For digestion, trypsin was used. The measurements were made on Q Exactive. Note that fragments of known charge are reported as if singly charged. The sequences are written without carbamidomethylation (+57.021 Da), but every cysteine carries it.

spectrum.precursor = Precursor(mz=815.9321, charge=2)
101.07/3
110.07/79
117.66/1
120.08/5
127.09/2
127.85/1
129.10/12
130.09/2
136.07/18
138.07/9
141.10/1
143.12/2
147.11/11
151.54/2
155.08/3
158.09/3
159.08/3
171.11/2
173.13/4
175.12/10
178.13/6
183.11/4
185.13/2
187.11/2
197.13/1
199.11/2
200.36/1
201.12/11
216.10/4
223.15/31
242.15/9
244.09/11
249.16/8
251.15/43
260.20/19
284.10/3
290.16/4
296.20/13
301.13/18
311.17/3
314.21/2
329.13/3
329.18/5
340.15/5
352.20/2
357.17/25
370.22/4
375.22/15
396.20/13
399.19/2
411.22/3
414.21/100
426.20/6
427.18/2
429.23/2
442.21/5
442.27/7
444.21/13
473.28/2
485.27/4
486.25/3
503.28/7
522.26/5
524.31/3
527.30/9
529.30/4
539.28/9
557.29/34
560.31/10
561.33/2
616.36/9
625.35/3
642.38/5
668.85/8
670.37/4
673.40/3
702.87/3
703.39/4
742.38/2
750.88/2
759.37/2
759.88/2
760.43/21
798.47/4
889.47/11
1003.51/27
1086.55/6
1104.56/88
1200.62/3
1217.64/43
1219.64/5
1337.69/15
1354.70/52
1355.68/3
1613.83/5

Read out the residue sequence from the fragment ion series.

Precursor at m/z 815.9321 and 2+, hence neutral mass 1629.850 Da.

y ions in order from the C-terminus, measured from water plus a proton (19.018):
y1 175.12: +156.10 = R
y? 473.28: +298.16 = an open gap
y? 560.31: +87.03 = S
y? 673.40: +113.09 = L/I
y? 760.43: +87.03 = S
y? 889.47: +129.04 = E
y? 1003.51: +114.04 = N
y? 1104.56: +101.05 = T
y? 1217.64: +113.08 = L/I
y? 1354.70: +137.06 = H
How far from the last y ion to MH+? 276.16 = perhaps L/I + Y (order unknown)

The b-ion series, read from the N-terminus, with a start of 1.007 (one proton):
b? 414.21: +413.20 = an open gap
b? 527.30: +113.09 = L/I
b? 742.38: +215.08 = perhaps N + T, or Q + S (order unknown)

Reading, N- to C-terminus: [gap 276.16]HLTNESLS[gap 298.16]R (unresolved stretches are given as masses). Read L as L or I.

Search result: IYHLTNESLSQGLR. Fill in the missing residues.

- IY: calculated 276.147, observed 276.16
- QGL: calculated 298.164, observed 298.16
The whole peptide comes to 1629.847 Da, against 1629.850 measured.

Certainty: 99%
Peak assignments: 175.12 = y1; 473.28 = y4; 560.31 = y5; 673.40 = y6; 760.43 = y7; 889.47 = y8; 1003.51 = y9; 1104.56 = y10; 1217.64 = y11; 1354.70 = y12; 414.21 = b3; 527.30 = b4; 742.38 = b6; 158.09 = y1-NH3; 1086.55 = y10-H2O; 1200.62 = y11-NH3; 1337.69 = y12-NH3; 668.85 = y12-H2O 2+; 750.88 = y13-NH3 2+; 396.20 = b3-H2O; 249.16 = a2; 143.12 = internal GL-CO; 171.11 = internal GL; 173.13 = internal SL-CO; 183.11 = internal SL-H2O; 201.12 = internal SL; 216.10 = internal TN; 223.15 = internal HL-CO; 244.09 = internal NE; 251.15 = internal HL; 301.13 = internal YH; 311.17 = internal LTN-H2O; 329.18 = internal LTN; 444.21 = internal NESL; 101.07 = immonium Q; 110.07 = immonium H; 136.07 = immonium Y